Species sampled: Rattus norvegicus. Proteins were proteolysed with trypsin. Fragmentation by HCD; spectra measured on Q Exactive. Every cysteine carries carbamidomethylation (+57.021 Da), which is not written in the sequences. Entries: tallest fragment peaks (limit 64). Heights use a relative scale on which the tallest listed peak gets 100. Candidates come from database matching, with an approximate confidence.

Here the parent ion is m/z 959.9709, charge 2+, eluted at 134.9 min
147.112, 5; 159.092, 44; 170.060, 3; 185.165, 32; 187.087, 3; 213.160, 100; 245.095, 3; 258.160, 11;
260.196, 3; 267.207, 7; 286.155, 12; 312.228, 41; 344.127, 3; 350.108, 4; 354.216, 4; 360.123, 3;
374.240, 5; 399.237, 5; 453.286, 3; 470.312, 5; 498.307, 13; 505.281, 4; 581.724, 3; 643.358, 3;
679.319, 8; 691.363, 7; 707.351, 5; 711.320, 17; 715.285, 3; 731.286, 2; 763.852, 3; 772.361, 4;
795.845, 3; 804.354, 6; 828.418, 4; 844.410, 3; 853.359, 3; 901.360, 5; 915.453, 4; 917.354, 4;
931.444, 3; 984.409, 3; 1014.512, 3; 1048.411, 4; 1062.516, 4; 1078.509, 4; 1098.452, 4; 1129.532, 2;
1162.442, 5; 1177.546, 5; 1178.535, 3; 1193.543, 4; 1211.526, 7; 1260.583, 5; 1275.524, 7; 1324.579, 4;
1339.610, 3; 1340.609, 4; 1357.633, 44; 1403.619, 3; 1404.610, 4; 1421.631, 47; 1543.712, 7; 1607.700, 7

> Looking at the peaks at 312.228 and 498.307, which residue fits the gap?
The difference is 186.079, which corresponds to tryptophan (W), residue mass 186.079.

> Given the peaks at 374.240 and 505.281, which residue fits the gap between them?
The two peaks differ by 131.041; this matches methionine (M), residue mass 131.040.

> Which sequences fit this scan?
VLVWPM[Oxidation]DFSHWMNIK (0.95)

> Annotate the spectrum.
147.112 (y(1)) | 260.196 (y(2)) | 374.240 (y(3)) | 505.281 (y(4)) | 691.363 (y(5)) | 828.418 (y(6)) | 915.453 (y(7)) | 1062.516 (y(8)) | 1177.546 (y(9)) | 1324.579 (y(10)) | 1421.631 (y(11)) | 711.320 (y(11) 2+) | 1607.700 (y(12)) | 804.354 (y(12) 2+) | 213.160 (b(2)) | 312.228 (b(3)) | 498.307 (b(4)) | 1260.583 (y(10)-CH4SO) | 1357.633 (y(11)-CH4SO) | 1403.619 (y(11)-H2O) | 1404.610 (y(11)-NH3) | 679.319 (y(11)-CH4SO 2+) | 1543.712 (y(12)-CH4SO) | 772.361 (y(12)-CH4SO 2+) | 795.845 (y(12)-NH3 2+) | 185.165 (a(2)) | 470.312 (a(4)) | 245.095 (internal-PM[Oxidation]) | 258.160 (internal-VW-CO) | 286.155 (internal-VW) | 360.123 (internal-PM[Oxidation]D) | 399.237 (internal-LVW) | 731.286 (internal-PM[Oxidation]DFSH) | 159.092 (imm. W)

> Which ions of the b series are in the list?
b2, b3 and b4.

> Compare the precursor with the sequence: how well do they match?
Calculated m/z 959.9708 implies an error of +0.1 ppm.

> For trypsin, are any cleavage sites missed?
It has none.